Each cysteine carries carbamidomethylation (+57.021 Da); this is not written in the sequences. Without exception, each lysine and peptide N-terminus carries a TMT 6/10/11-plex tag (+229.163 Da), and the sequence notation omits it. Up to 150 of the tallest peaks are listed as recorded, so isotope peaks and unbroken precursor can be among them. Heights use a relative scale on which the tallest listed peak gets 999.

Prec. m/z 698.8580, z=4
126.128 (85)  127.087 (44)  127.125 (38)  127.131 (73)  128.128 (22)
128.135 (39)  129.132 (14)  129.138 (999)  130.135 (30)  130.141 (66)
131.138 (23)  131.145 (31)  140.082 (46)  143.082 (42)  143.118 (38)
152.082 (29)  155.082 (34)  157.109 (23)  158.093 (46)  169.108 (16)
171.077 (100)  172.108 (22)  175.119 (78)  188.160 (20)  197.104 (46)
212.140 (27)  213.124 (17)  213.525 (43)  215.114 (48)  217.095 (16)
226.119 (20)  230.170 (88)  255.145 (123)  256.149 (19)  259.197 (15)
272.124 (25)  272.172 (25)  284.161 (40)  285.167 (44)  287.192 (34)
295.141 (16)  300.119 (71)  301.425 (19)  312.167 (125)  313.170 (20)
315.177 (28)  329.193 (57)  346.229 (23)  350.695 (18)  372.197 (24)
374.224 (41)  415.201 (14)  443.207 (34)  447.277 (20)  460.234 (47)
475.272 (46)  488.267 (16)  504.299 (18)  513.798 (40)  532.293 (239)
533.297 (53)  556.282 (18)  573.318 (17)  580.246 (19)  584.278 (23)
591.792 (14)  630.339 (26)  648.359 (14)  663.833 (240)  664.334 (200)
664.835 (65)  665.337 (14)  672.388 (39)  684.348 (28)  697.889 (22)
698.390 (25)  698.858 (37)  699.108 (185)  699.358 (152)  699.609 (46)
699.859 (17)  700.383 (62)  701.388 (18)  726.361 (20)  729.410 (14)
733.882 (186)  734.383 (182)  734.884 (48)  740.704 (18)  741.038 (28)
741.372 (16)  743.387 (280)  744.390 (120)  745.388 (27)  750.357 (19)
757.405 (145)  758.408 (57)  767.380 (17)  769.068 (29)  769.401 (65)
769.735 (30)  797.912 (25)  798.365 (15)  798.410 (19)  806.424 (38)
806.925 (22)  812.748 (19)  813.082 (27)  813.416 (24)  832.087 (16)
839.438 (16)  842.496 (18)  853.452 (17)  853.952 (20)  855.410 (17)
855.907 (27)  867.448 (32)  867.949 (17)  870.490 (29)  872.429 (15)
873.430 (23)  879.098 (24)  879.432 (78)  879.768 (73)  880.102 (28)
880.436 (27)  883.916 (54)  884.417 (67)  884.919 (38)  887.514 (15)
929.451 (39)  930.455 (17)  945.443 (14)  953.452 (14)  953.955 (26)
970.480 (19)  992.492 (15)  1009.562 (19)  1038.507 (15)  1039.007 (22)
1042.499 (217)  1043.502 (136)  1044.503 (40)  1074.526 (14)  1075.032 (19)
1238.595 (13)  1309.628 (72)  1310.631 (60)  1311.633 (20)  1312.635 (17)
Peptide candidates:
1. GSTGPAGIRGPNGDAGRP(ox)GEP(ox)GLMGPR 0.75
2. none of these 0.25
What each peak is:
126.128 reporter ion
127.087 int. GP-CO
127.125 reporter ion
127.131 reporter ion
128.128 reporter ion
128.135 reporter ion
129.132 reporter ion
129.138 reporter ion
130.135 reporter ion
130.141 reporter ion
131.138 reporter ion
131.145 reporter ion
143.082 int. P(ox)G-CO
155.082 int. GP
157.109 y1-H2O
158.093 y1-NH3
171.077 int. P(ox)G
175.119 y1
226.119 int. GPA
230.170 whole tag
255.145 y2-NH3
256.149 y2-NH3 13C
259.197 a1
272.172 y2
284.161 int. P(ox)GL
285.167 int. AGR
287.192 b1
300.119 int. P(ox)GE
312.167 y3-NH3
313.170 y3-NH3 13C
329.193 y3
346.229 a2
372.197 y7²⁺
374.224 b2
415.201 int. P(ox)GLM
443.207 y4-NH3
447.277 a3
460.234 y4
475.272 b3
504.299 a4
513.798 b9²⁺
532.293 b4
533.297 b4 13C
573.318 y5
630.339 y6
663.833 y13²⁺
664.334 y13²⁺ 13C
664.835 y13²⁺ 13C2
665.337 y13²⁺ 13C3
698.858 prec⁴⁺
726.361 y7-NH3
729.410 a7
733.882 b14²⁺
734.383 b14²⁺ 13C
734.884 b14²⁺ 13C2
740.704 b22³⁺
741.038 b22³⁺ 13C
741.372 b22³⁺ 13C2
743.387 y7
744.390 y7 13C
745.388 y7 13C2
757.405 b7
758.408 b7 13C
769.401 b15²⁺
797.912 b16²⁺
798.365 y16-NH3²⁺
798.410 b16²⁺ 13C
842.496 a8
855.410 y17²⁺
855.907 y17²⁺ 13C
867.448 b17-NH3²⁺
867.949 b17-NH3²⁺ 13C
870.490 b8
872.429 y8
873.430 b26³⁺
883.916 y18²⁺
884.417 y18²⁺ 13C
884.919 y18²⁺ 13C2
929.451 y9
930.455 y9 13C
953.452 y19-NH3²⁺
953.955 y19-NH3²⁺ 13C
1009.562 b9-NH3
1038.507 y21-NH3²⁺
1039.007 y21-NH3²⁺ 13C
1042.499 y10
1043.502 y10 13C
1044.503 y10 13C2
1238.595 y12-NH3

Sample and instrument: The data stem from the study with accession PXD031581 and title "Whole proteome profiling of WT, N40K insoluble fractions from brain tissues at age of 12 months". The sample material stems from Mus musculus. Experimental condition: run type: fraction series; material: hippocampus; time: 12 months of age; extract: RIPA-insoluble fraction (8 M urea, 2% SDS); tmt mix: wild type and N40K transgenic; fraction: 35. Proteins were cut into peptides with trypsin. The spectra come from Q Exactive HF, and fragmentation was by HCD.